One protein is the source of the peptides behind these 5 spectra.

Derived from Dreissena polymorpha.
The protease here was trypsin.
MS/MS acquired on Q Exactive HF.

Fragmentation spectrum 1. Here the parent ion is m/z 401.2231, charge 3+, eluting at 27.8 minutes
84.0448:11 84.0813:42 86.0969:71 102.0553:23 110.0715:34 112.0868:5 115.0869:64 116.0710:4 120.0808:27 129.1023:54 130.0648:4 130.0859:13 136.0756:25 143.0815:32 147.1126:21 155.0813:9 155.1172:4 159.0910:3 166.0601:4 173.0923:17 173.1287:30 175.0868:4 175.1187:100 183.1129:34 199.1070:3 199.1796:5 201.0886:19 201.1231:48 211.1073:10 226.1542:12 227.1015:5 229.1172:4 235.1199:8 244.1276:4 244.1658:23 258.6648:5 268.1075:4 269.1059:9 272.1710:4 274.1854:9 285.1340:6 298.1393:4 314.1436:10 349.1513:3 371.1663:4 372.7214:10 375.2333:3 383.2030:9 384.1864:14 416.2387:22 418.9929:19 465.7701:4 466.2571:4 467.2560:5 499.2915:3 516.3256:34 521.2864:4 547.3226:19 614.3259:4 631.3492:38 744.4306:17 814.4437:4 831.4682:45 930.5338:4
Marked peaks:
175.1187  y_1 +R
274.1854  y_2 +V
516.3256  y_4 +NK
258.6648  y_4++
631.3492  y_5 +D
744.4306  y_6 +L
372.7214  y_6++
831.4682  y_7 +S
416.2387  y_7++
930.5338  y_8 +V
465.7701  y_8++
143.0815  b_2 +AA
499.2915  y_4-NH3
614.3259  y_5-NH3
814.4437  y_7-NH3
521.2864  y_9-H2O++
115.0869  a_2
244.1276  a_3
173.0923  internal AE-CO
173.1287  internal SL-CO
183.1129  internal SL-H2O
201.0886  internal AE
201.1231  internal SL
211.1073  internal EV-H2O
229.1172  internal EV
84.0448  imm E-H2O
84.0813  imm K-NH3
86.0969  imm L/I
102.0553  imm E
112.0868  imm R-NH3
Best candidate: AAEVSLDNKVR (high)

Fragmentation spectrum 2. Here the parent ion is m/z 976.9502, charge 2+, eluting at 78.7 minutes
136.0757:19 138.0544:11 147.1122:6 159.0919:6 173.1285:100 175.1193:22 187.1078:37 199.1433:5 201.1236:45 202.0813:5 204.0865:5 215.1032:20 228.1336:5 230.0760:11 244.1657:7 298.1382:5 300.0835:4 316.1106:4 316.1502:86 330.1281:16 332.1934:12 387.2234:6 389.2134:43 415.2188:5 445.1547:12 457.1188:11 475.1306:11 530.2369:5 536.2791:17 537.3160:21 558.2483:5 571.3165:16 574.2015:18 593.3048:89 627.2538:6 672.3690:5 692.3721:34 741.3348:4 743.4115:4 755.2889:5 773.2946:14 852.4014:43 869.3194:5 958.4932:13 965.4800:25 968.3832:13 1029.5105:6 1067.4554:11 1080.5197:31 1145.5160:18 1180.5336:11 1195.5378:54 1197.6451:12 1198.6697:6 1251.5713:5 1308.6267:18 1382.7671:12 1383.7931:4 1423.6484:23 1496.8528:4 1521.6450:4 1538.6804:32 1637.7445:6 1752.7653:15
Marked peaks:
147.1122  y_1 +K
332.1934  y_3 +GQ
389.2134  y_4 +G
536.2791  y_5 +F
593.3048  y_6 +G
692.3721  y_7 +V
852.4014  y_8 +C(+57.02)
965.4800  y_9 +L
1080.5197  y_10 +D
1195.5378  y_11 +D
1308.6267  y_12 +L
1423.6484  y_13 +D
1538.6804  y_14 +D
1637.7445  y_15 +V
1752.7653  y_16 +D
201.1236  b_2 +TV
316.1502  b_3 +D
415.2188  b_4 +V
530.2369  b_5 +D
1521.6450  y_14-NH3
298.1382  b_3-H2O
627.2538  b_6-H2O
173.1285  a_2
387.2234  a_4
187.1078  internal VD-CO
215.1032  internal VD
330.1281  internal DVD
445.1547  internal DVDD
Best candidate: TVDVDDLDDLC(+57.02)VGFGGQK (high)

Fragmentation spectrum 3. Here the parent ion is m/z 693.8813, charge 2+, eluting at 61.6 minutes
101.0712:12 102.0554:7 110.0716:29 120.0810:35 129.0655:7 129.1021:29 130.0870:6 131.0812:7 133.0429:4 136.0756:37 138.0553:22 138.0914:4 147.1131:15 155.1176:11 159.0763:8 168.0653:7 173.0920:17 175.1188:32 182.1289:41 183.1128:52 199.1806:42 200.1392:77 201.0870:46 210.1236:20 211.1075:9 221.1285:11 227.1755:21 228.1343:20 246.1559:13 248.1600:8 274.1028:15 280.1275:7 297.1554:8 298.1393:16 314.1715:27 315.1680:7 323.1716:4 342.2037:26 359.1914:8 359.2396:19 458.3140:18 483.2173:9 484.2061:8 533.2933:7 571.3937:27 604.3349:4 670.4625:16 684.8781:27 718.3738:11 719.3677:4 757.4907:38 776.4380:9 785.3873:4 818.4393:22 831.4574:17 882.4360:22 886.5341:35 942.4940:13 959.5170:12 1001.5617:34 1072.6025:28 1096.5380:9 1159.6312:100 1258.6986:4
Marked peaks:
175.1188  y_1 +R
246.1559  y_2 +A
359.2396  y_3 +I
571.3937  y_5 +LV
670.4625  y_6 +V
757.4907  y_7 +S
886.5341  y_8 +E
1001.5617  y_9 +D
1072.6025  y_10 +A
1159.6312  y_11 +S
1258.6986  y_12 +V
228.1343  b_2 +QV
315.1680  b_3 +S
210.1236  b_2-H2O
211.1075  b_2-NH3
297.1554  b_3-H2O
298.1393  b_3-NH3
483.2173  b_5-H2O
484.2061  b_5-NH3
101.0712  a_1
200.1392  a_2
684.8781  prec-H2O++
131.0812  internal SA-CO
159.0763  internal SA
274.1028  internal SAD
102.0554  imm E
Best candidate: QVSADESVLVIAR (high)
Likely co-fragmented peptide: AELLQLNAGVETK, 2+, precursor 693.39. Ions: y_1 147.1131, b_2 201.0870, y_2 248.1600, b_3 314.1715, y_5 533.2933, y_7 718.3738, y_8 831.4574, y_9 959.5170

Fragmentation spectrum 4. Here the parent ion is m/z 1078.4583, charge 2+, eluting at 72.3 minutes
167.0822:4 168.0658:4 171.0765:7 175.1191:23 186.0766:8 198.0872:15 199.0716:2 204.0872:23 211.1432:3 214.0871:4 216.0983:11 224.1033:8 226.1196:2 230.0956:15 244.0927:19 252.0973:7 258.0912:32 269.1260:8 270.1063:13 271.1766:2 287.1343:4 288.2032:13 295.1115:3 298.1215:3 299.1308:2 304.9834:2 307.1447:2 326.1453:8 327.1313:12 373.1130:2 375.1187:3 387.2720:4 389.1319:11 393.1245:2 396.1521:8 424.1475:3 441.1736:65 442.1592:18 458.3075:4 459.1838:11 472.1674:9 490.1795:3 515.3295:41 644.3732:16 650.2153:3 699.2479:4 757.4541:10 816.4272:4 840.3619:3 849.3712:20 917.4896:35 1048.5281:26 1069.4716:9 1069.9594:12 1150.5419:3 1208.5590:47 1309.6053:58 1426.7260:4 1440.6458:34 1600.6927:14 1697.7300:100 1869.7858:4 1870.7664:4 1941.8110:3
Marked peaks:
175.1191  y_1 +R
288.2032  y_2 +L
387.2720  y_3 +V
458.3075  y_4 +A
515.3295  y_5 +G
644.3732  y_6 +E
757.4541  y_7 +L
917.4896  y_8 +C(+57.02)
1048.5281  y_9 +M
1208.5590  y_10 +C(+57.02)
1309.6053  y_11 +T
1440.6458  y_12 +M
1697.7300  y_14 +PC(+57.02)
849.3712  y_14++
1869.7858  y_16 +GD
216.0983  b_2 +QS
287.1343  b_3 +A
459.1838  b_5 +GD
271.1766  y_2-NH3
840.3619  y_14-H2O++
198.0872  b_2-H2O
199.0716  b_2-NH3
269.1260  b_3-H2O
270.1063  b_3-NH3
326.1453  b_4-H2O
327.1313  b_4-NH3
441.1736  b_5-H2O
442.1592  b_5-NH3
230.0956  internal PC(+57.02)-CO
244.0927  internal AGD
258.0912  internal PC(+57.02)
375.1187  internal C(+57.02)MT-H2O
389.1319  internal PC(+57.02)M
393.1245  internal C(+57.02)MT
490.1795  internal PC(+57.02)MT
Best candidate: QSAGDPC(+57.02)MTC(+57.02)MC(+57.02)LEGAVLR (high)

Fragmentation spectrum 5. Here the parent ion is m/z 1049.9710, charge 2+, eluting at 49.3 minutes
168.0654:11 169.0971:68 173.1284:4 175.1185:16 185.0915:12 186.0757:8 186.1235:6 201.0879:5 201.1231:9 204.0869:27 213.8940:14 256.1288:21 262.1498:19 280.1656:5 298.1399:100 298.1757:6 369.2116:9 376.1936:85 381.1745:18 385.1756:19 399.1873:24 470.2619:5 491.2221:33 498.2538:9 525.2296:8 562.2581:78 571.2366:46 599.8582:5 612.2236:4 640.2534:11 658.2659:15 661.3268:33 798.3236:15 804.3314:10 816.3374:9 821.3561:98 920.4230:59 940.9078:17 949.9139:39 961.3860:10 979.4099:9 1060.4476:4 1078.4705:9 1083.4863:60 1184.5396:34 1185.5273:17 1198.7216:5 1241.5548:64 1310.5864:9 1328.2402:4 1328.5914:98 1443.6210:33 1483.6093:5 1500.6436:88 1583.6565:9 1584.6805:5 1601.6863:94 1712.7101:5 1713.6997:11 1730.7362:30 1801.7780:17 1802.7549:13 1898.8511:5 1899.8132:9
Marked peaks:
175.1185  y_1 +R
262.1498  y_2 +S
376.1936  y_3 +N
491.2221  y_4 +D
562.2581  y_5 +A
661.3268  y_6 +V
821.3561  y_7 +C(+57.02)
920.4230  y_8 +V
1083.4863  y_9 +Y
1184.5396  y_10 +T
1241.5548  y_11 +G
1328.5914  y_12 +S
1443.6210  y_13 +D
1500.6436  y_14 +G
1601.6863  y_15 +T
1730.7362  y_16 +E
1801.7780  y_17 +A
949.9139  y_18++ +P
201.1231  b_2 +IS
298.1757  b_3 +P
369.2116  b_4 +A
498.2538  b_5 +E
804.3314  y_7-NH3
1310.5864  y_12-H2O
1483.6093  y_14-NH3
1583.6565  y_15-H2O
1584.6805  y_15-NH3
1712.7101  y_16-H2O
1713.6997  y_16-NH3
940.9078  y_18-H2O++
280.1656  b_3-H2O
173.1284  a_2
470.2619  a_5
169.0971  internal PA
185.0915  internal SP
201.0879  internal AE
256.1288  internal SPA
298.1399  internal PAE
399.1873  internal PAET
571.2366  internal PAETGD
Best candidate: ISPAETGDSGTYVC(+57.02)VADNSR (high)

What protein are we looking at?
Uncharacterized protein (DPMN_083226, A0A9D4BI20).

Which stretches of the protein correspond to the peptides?
QVSADESVLVIAR (72-84), ISPAETGDSGTYVCVADNSR (192-211), QSAGDPCMTCMCLEGAVLR (245-263), TVDVDDLDDLCVGFGGQK (454-471), AAEVSLDNKVR (630-640).

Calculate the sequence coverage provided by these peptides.
covered=81; length=741 residues; coverage=11%